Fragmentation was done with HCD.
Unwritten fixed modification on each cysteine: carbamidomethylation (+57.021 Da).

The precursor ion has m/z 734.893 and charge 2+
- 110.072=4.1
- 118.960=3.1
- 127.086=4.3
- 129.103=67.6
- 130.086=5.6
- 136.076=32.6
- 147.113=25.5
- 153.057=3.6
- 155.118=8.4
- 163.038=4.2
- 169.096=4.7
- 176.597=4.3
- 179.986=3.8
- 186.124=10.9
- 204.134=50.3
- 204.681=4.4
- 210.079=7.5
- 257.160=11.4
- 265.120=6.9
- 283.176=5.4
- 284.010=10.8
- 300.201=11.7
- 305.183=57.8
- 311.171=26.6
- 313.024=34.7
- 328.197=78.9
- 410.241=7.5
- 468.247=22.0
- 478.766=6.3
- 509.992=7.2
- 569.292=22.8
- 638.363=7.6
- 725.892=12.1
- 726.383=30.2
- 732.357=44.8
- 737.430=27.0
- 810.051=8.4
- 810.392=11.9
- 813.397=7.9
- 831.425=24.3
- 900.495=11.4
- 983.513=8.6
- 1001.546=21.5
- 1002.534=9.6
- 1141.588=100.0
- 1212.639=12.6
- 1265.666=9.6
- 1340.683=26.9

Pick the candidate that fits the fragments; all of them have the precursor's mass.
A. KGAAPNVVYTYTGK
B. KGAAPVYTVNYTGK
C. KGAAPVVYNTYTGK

Selected: A, KGAAPNVVYTYTGK. The matched b and y ions number 18 for A, 12 for B and 14 for C.

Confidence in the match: very strong, 99%
Annotated peaks: y1-H2O 129.103 | y1-NH3 130.086 | immonium Y 136.076 | y1 147.113 | b2-NH3 169.096 | b2 186.124 | y2 204.134 | b3 257.160 | int YT 265.120 | a4 300.201 | y3 305.183 | b4-NH3 311.171 | b4 328.197 | int PNVV 410.241 | y4 468.247 | y5 569.292 | b7 638.363 | prec-H2O++ 725.892 | prec-NH3++ 726.383 | y6 732.357 | b8 737.430 | y7 831.425 | b9 900.495 | b10 1001.546 | y10 1141.588 | y11 1212.639 | b12 1265.666 | y13 1340.683